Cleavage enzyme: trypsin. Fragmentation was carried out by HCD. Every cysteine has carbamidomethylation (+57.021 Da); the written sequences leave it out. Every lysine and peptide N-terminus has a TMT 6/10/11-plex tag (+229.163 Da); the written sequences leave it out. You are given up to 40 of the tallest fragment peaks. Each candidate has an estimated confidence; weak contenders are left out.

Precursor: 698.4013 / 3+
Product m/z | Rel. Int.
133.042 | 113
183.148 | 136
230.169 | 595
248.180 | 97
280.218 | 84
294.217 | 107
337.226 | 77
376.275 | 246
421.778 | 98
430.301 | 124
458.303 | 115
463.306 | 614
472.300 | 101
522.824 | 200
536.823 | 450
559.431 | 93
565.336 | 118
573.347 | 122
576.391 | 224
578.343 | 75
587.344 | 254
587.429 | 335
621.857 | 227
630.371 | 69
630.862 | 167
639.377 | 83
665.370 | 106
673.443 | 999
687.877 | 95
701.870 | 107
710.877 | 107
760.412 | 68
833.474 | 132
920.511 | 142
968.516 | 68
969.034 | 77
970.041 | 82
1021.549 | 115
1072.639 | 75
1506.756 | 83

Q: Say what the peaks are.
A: 673.443 [y4], 463.306 [y2], 230.169 [intact tag], 536.823 [b6 2+], 587.429 [b1], 587.344 [b7 2+], 376.275 [y1], 621.857 [b8-H2O 2+], 576.391 [y3], 630.862 [b8 2+], 920.511 [y6], 833.474 [y5], 1021.549 [y7], 133.042 [C(cam) immonium], 710.877 [b9 2+], 701.870 [b9-H2O 2+], 294.217 [b1 2+], 472.300 [b5 2+], 421.778 [b4 2+], 559.431 [a1], 1506.756 [y12], 337.226 [y4 2+], 1072.639 [b6], 578.343 [b7-H2O 2+]

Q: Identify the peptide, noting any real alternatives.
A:
1. KPASTETSCPLSK, 99%

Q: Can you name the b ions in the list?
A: b1, b4, b5, b6, b7, b8 and b9.